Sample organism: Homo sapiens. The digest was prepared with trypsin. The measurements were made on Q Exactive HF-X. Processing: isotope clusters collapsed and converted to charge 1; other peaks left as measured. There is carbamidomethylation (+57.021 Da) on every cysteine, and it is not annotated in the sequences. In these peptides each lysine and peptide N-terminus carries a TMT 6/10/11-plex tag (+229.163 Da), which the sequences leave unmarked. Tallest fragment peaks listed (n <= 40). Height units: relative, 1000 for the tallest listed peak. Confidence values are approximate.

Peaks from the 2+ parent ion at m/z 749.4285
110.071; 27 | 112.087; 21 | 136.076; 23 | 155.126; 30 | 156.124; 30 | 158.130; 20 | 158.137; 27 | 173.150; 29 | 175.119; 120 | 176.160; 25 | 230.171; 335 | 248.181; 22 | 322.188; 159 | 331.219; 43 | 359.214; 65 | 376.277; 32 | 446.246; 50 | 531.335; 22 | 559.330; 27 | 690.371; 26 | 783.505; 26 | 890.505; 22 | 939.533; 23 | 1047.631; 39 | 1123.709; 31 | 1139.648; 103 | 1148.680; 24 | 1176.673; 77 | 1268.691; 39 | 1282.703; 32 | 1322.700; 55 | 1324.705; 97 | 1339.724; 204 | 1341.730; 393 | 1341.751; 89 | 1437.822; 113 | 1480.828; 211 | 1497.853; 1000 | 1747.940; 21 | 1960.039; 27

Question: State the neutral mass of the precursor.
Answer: 1496.842 Da, which is the difference m/z − 1.00728 multiplied by 2.

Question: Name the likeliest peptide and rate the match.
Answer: ESIMKEFR
Conf.: 99%

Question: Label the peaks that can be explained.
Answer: {"imm. R-NH3": 112.087, "y1": 175.119, "cleaved tag": 230.171, "y2": 322.188, "a1": 331.219, "b1": 359.214, "b2": 446.246, "a3": 531.335, "b3": 559.330, "b4": 690.371, "y5": 939.533, "b5": 1047.631, "y7": 1139.648, "a6": 1148.680, "b6": 1176.673, "p": 1497.853}

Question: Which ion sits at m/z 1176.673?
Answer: Ion: b6. m/z: 1176.673. Corresponds to the first 6 residues (ESIMKE), charge 1+.

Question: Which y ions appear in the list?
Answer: y1, y2, y5 and y7.

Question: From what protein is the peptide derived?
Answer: Eukaryotic initiation factor 4A-III (EIF4A3, P38919), residues 317 to 324.

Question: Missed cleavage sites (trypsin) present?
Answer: It contains 1, located after K5.